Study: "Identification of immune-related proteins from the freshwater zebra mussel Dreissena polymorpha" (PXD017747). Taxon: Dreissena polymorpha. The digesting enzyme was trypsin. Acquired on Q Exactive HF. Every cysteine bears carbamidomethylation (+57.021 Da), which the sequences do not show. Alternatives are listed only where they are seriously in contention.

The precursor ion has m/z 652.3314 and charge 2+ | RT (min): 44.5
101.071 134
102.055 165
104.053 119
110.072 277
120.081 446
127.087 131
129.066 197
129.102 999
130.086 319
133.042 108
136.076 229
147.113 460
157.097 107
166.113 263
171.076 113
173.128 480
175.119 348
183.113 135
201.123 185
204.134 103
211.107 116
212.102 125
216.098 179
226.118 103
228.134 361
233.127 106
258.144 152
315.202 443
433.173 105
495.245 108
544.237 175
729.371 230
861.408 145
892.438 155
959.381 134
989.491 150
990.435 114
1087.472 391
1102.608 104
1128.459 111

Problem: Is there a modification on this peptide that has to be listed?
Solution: Nope.

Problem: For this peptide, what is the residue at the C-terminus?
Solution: That is lysine (K).

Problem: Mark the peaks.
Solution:
102.055,imm E
129.102,y1-H2O
130.086,y1-NH3
136.076,imm Y
147.113,y1
201.123,y2-NH3
211.107,b2-NH3
228.134,b2
315.202,y3
433.173,internal PYGD
495.245,y9(2+)
729.371,y7
892.438,y8
989.491,y9

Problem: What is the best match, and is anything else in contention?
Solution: LNSPYGDELPAK
Match probability: 99%

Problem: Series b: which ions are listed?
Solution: b2.